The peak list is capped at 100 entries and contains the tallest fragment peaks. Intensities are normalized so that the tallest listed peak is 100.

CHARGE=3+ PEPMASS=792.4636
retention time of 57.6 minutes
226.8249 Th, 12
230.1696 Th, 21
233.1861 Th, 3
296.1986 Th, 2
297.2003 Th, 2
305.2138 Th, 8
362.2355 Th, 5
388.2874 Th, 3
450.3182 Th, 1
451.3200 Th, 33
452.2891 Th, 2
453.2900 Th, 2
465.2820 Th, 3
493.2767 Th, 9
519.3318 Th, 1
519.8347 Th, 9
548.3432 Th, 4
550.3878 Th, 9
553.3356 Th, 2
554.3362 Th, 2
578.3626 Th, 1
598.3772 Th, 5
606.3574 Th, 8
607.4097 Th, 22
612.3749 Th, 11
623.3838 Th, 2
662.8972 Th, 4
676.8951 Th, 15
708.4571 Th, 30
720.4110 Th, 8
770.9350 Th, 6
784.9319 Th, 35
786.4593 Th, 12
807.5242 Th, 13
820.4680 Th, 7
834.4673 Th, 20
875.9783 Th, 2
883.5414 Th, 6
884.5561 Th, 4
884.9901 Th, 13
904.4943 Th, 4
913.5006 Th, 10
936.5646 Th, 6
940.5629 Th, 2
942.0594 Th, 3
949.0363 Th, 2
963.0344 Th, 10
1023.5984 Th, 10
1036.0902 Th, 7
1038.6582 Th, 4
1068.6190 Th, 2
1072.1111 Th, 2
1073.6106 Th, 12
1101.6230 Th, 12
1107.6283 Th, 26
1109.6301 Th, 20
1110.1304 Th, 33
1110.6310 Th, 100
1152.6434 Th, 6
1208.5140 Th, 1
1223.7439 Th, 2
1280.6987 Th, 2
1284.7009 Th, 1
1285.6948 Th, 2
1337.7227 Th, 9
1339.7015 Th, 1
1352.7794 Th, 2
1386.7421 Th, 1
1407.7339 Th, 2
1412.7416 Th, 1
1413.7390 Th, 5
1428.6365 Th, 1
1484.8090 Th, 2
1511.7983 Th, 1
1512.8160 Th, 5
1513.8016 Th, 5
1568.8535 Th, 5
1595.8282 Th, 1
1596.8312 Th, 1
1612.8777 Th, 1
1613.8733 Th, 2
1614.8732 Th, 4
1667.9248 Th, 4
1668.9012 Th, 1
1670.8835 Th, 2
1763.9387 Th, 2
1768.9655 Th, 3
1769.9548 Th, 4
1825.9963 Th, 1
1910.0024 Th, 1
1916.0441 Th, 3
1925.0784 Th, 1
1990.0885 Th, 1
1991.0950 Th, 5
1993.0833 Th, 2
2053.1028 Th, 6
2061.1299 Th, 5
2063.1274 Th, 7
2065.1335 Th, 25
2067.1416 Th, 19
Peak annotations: y_1 +K(tmtpro) = 451.3200, y_2 +V = 550.3878, y_3 +G = 607.4097, y_4 +T = 708.4571, y_5 +V = 807.5242, y_6 +E = 936.5646, y_7 +S = 1023.5984, y_8 +E = 1152.6434, y_9 +Q = 1280.6987, y_10 +G = 1337.7227, y_12^2+ +LK(tmtpro) = 942.0594, b_1 +(tmtpro)-G = 362.2355, b_2 +M = 493.2767, b_3 +L = 606.3574, b_4 +K(tmtpro) = 1038.6582, b_4^2+ = 519.8347, b_5^2+ +G = 548.3432, b_6 +Q = 1223.7439, b_6^2+ = 612.3749, b_7 +E = 1352.7794, b_7^2+ = 676.8951, b_8^2+ +S = 720.4110, b_9 +E = 1568.8535, b_9^2+ = 784.9319, b_10 +V = 1667.9248, b_10^2+ = 834.4673, b_11 +T = 1768.9655, b_11^2+ = 884.9901, b_12 +G = 1825.9963, b_12^2+ = 913.5006, b_13 +V = 1925.0784, b_13^2+ = 963.0344, b_11-H2O^2+ = 875.9783, b_12-H2O^2+ = 904.4943, a_2 = 465.2820, a_3 = 578.3626, prec-H2O^3+ = 786.4593, whole tag = 305.2138, b_11 13C = 1769.9548
Proposed peptide: (tmtpro)-GMLK(tmtpro)GQESEVTGVK(tmtpro), 99%
Calculated monoisotopic mass: 2374.3712 Da
Intensity explained: 46%
Backbone bonds with an ion: 13 of 13
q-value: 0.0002
Residues whose order the peaks leave open: none

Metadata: The protease used was trypsin. Run on Orbitrap Fusion Lumos.